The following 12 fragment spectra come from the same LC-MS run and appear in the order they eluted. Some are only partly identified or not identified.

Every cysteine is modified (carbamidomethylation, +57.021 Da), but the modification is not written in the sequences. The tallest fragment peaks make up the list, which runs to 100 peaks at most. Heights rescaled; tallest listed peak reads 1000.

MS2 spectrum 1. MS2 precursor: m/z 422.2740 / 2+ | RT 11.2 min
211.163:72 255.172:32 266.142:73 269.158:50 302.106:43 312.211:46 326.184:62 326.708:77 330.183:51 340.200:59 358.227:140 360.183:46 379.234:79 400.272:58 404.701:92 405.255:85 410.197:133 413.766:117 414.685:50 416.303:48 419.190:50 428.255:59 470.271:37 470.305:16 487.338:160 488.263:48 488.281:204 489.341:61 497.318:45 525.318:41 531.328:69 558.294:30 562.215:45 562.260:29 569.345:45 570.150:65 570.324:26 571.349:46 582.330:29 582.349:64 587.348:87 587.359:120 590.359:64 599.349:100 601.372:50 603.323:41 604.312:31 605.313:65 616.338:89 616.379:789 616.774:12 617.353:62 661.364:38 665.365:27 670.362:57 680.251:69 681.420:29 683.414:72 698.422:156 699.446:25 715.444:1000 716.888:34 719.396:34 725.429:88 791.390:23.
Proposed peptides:
* KVEALRK	low
Measured neutral mass: 842.533 Da
Explained peaks:
358.227 → y6++
413.766 → precursor-NH3++
416.303 → y3+
428.255 → b4+
470.271 → EALR internal
470.305 → y4-NH3+
487.338 → y4+
599.349 → y5-NH3+
616.379 → y5+
698.422 → y6-NH3+
715.444 → y6+

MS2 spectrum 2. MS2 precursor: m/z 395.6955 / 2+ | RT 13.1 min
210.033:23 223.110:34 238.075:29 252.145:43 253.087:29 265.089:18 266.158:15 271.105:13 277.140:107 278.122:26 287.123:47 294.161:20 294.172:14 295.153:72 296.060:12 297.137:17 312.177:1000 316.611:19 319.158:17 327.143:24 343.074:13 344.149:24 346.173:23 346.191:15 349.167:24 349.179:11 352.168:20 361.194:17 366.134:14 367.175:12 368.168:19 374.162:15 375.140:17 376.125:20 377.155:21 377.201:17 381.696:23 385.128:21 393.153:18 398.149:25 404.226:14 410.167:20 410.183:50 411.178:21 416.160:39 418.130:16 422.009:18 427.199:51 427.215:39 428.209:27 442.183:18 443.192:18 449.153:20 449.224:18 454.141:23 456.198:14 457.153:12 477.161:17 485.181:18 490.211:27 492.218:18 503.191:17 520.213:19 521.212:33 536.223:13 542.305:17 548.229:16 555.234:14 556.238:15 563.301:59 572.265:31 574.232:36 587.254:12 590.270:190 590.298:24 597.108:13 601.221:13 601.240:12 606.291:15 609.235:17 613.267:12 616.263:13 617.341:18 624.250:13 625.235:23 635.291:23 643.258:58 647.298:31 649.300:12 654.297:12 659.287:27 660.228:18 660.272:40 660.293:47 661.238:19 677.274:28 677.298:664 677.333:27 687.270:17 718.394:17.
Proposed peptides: no reliable match
Measured neutral mass: 789.376 Da

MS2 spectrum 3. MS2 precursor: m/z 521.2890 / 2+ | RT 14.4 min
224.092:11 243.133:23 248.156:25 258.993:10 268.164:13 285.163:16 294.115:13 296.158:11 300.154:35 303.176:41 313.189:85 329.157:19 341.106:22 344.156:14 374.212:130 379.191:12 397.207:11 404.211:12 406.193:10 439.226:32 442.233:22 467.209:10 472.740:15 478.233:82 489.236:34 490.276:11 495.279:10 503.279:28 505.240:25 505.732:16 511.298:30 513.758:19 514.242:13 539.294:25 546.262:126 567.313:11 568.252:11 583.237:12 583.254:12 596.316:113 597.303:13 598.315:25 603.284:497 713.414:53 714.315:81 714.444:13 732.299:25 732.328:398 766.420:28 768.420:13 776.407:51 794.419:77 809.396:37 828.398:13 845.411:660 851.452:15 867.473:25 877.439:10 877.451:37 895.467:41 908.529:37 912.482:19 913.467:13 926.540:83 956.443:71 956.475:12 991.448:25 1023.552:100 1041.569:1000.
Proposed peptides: no confident match
Measured neutral mass: 1040.563 Da

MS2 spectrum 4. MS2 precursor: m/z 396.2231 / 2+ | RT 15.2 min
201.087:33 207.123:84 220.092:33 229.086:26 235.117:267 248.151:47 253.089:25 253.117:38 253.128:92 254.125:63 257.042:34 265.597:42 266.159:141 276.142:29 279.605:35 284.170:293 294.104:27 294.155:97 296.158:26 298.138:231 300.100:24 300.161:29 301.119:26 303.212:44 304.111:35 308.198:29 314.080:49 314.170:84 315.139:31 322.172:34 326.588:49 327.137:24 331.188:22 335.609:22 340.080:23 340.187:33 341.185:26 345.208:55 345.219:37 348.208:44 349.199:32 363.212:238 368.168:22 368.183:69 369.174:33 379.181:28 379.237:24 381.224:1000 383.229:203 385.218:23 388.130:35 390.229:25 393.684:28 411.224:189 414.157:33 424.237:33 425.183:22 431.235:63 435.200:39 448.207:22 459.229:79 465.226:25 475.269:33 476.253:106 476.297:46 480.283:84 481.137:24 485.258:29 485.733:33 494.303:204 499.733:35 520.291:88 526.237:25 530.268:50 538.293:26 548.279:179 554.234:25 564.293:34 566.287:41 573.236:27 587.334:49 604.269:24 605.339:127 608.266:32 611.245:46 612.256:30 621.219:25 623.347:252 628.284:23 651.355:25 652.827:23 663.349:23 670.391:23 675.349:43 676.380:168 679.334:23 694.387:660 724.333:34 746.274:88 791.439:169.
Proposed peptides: unidentified
Measured neutral mass: 790.432 Da

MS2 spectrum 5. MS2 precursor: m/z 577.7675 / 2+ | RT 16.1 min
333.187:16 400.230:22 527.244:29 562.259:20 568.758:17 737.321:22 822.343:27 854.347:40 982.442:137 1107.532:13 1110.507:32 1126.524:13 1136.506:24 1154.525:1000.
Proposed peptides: no confident match
Measured neutral mass: 1153.520 Da

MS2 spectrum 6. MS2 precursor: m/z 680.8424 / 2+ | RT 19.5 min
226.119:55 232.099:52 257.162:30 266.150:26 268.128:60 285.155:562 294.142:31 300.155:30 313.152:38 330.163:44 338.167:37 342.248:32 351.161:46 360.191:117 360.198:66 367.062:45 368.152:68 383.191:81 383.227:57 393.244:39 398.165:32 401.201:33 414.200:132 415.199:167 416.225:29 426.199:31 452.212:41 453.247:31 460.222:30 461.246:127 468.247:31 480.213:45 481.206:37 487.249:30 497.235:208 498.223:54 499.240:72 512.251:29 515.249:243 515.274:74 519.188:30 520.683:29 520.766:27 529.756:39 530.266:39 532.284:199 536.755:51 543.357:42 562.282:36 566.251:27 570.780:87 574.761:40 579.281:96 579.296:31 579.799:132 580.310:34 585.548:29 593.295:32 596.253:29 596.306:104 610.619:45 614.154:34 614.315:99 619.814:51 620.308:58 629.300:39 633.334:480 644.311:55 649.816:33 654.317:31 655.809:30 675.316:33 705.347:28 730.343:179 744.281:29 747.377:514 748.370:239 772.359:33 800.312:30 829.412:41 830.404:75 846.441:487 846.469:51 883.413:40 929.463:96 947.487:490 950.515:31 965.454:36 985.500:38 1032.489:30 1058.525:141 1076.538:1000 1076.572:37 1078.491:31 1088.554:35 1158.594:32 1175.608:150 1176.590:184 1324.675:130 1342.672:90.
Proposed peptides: none found
Measured neutral mass: 1359.670 Da

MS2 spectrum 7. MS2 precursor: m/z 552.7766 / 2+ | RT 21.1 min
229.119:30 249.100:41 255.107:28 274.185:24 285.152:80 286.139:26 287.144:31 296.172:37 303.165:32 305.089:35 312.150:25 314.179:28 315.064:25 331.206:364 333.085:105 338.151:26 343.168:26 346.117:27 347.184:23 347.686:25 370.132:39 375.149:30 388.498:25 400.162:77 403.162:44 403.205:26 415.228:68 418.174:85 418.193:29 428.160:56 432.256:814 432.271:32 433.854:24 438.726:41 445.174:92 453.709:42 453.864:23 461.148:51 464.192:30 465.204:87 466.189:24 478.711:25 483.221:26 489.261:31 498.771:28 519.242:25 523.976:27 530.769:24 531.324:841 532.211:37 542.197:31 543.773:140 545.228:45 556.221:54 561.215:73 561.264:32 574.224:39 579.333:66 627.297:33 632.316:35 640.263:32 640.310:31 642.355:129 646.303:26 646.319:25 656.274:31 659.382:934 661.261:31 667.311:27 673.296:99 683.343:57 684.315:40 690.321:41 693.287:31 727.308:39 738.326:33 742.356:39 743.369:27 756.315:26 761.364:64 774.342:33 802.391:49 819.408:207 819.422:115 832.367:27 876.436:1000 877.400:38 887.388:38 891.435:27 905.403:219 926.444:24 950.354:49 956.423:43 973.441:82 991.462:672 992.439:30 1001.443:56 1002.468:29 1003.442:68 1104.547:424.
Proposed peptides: not identified
Measured neutral mass: 1103.539 Da

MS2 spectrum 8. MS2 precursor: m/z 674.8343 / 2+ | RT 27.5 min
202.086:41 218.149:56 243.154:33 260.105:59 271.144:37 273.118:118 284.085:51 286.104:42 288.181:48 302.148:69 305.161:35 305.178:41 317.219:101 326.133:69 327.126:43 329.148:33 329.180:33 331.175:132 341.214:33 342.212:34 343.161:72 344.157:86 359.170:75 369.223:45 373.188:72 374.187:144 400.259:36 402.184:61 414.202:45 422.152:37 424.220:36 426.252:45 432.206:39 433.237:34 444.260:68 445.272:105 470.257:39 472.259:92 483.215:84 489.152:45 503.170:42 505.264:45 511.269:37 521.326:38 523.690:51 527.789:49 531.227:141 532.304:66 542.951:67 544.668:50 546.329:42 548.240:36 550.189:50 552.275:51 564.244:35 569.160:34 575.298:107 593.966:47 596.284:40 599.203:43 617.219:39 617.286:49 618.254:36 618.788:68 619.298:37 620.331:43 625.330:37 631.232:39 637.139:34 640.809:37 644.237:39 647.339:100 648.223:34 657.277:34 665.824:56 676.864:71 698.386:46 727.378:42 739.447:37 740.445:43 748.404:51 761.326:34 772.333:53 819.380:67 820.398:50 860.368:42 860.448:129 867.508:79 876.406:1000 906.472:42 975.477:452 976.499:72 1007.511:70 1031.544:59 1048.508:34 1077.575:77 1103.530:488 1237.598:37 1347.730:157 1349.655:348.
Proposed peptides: no reliable match
Measured neutral mass: 1347.654 Da
A peptide near this m/z would explain some peaks: LMGAVGGDDSGAGLK [z=2] - y3+ 317.219, b4+ 373.188, b5+ 472.259, y7+ 647.339, y9+ 819.380, y10+ 876.406, y11+ 975.477, y13+ 1103.530

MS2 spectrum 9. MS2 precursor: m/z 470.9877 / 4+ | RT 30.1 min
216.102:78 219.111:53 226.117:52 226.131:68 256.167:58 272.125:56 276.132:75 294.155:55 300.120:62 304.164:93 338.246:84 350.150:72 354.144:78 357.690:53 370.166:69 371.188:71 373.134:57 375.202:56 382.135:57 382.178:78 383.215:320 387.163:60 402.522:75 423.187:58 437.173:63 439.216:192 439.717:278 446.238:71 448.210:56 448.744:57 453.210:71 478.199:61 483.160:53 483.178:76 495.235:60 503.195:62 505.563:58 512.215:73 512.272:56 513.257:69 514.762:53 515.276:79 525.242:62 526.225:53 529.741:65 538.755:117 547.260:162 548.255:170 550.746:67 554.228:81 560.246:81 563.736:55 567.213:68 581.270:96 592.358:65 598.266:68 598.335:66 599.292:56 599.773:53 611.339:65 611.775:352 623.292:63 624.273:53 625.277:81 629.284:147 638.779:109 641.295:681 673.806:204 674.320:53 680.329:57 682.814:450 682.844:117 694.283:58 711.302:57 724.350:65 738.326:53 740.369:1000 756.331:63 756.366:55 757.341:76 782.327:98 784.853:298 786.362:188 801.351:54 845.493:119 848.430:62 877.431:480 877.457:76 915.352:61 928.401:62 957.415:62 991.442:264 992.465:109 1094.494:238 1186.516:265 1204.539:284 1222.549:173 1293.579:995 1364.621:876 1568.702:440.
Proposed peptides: unassigned
Measured neutral mass: 1879.922 Da
A peptide near this m/z would explain some peaks: LVVGFAAETDHVEEHAR [z=4] - y3+ 383.215, y6+ 740.369, y7+ 877.431, y10+ 1222.549, y11+ 1293.579, y12+ 1364.621, y14+ 1568.702

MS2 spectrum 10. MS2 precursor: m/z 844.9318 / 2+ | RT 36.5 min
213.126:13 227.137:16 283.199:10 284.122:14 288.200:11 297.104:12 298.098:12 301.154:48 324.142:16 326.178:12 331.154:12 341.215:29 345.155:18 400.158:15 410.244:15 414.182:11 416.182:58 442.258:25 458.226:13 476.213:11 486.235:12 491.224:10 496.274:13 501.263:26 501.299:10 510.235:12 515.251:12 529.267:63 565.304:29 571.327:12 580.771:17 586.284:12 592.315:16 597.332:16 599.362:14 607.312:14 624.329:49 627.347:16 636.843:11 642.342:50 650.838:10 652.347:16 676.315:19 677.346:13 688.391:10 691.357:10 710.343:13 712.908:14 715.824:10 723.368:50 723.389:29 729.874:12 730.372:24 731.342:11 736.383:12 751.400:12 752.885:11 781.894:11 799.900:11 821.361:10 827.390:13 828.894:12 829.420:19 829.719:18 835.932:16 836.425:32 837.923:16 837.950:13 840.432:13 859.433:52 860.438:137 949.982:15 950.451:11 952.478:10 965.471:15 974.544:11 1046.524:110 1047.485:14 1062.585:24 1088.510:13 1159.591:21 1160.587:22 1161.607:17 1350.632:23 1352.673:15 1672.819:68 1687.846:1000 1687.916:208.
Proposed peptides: unidentified
Measured neutral mass: 1687.849 Da

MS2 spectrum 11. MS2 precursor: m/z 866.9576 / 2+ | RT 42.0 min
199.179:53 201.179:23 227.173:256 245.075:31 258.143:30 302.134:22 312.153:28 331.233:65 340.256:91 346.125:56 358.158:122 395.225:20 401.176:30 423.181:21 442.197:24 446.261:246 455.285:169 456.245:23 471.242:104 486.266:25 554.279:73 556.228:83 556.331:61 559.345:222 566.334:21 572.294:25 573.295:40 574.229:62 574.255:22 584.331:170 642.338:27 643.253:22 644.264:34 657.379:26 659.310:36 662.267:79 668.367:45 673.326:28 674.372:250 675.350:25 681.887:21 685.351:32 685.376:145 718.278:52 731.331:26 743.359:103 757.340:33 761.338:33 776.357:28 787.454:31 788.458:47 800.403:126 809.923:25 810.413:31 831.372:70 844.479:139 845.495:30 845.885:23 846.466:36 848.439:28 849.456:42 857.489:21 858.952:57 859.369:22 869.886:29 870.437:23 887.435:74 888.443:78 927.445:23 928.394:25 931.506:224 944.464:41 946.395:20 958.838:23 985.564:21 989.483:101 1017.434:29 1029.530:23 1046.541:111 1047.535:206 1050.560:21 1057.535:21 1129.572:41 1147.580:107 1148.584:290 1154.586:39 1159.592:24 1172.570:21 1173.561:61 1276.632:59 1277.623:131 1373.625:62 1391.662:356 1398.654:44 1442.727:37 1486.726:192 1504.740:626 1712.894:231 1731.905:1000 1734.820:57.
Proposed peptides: no reliable match
Measured neutral mass: 1731.901 Da

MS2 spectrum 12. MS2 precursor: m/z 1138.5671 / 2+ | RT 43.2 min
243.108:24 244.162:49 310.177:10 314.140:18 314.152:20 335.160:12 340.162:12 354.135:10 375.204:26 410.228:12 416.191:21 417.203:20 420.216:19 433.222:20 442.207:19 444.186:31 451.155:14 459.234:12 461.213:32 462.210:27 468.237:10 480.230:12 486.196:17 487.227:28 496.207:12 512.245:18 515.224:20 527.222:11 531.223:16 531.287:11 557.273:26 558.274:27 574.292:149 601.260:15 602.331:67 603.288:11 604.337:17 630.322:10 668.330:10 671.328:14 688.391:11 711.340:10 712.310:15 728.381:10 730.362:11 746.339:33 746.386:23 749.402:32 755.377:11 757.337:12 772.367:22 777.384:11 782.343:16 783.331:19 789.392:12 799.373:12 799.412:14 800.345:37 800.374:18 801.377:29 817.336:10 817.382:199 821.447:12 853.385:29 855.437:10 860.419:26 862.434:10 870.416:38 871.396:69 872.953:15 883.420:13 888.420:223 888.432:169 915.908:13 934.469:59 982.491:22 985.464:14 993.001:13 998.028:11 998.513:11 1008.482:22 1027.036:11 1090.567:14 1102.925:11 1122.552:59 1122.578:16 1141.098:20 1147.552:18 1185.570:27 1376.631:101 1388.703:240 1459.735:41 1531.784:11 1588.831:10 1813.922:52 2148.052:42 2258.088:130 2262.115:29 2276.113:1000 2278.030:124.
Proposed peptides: unassigned
Measured neutral mass: 2275.120 Da
A peptide near this m/z would explain some peaks: GANAFLNGAAPGGSGVGGAFNLMPK [z=2] - b3+ 243.108, y3+ 375.204, b5+ 461.213, y5+ 602.331, y6+ 749.402, y11+ 1090.567, b14+ 1185.570, y15+ 1388.703, y16+ 1459.735

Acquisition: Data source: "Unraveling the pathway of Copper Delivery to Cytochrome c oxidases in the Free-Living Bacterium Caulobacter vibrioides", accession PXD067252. The sample was sourced from Caulobacter vibrioides NA1000. The sample: strain: NA1000; material: whole cells. Proteolytic enzyme: trypsin. Instrument: timsTOF Pro.